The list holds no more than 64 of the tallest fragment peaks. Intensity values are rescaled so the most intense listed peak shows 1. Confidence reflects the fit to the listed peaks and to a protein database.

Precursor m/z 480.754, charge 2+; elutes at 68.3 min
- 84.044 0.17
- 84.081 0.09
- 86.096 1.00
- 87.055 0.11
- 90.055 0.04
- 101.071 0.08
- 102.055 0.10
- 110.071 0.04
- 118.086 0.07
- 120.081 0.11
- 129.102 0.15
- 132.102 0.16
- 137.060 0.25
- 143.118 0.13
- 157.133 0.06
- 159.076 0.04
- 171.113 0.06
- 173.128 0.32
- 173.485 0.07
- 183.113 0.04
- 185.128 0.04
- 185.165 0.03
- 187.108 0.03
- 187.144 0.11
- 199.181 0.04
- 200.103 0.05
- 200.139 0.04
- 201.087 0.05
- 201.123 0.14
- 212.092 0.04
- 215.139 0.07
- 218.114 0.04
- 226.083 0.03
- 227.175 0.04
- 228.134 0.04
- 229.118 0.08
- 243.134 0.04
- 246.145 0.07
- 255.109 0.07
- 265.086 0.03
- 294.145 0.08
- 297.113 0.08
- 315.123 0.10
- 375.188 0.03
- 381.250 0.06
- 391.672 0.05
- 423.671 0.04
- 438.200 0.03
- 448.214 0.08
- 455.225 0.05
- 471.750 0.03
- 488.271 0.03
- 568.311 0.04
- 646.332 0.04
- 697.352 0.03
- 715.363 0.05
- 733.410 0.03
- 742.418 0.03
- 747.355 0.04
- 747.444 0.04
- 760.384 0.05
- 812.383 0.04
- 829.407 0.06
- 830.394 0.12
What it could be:
- SLNGTIENL | 0.98
Formula: C40H69N11O16 | Bond coverage: 5 of 8 | Taxon: Homo sapiens | Precursor neutral mass: 959.493 Da | Order not fixed by the main ion series: S1-L2, N3-T5
Marked peaks: y1 132.10, y2 246.15, y3 375.19, y4 488.27, y7 760.38, b2 201.12, b7 715.36, b8 829.41, y2-H2O 228.13, y2-NH3 229.12, b2-H2O 183.11, b5-H2O 455.23, b6-H2O 568.31, b7-H2O 697.35, b8-NH3 812.38, a2 173.13, parent-H2O²⁺ 471.75, int(GT) 159.08, int(TI-CO) 187.14, int(TI) 215.14, int(IE) 243.13, Imm-E-H2O 84.04, Imm-L/I 86.10, Imm-N 87.06, Imm-E 102.06

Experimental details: The sample originates from Homo sapiens. The sample: run type: fraction series; strain: SK-N-MC expressing HLA-A*02:01; material: cells; health: Ewing sarcoma; treatment: interferon gamma; dose: 100 IU/mL; time: 24 h; extract: HLA class I peptides (bb7.2 immunoprecipitation); fraction: 9. Enzyme: none (no digestion step). The peptide ions were fragmented by HCD; the mass spectrometer was Orbitrap Fusion.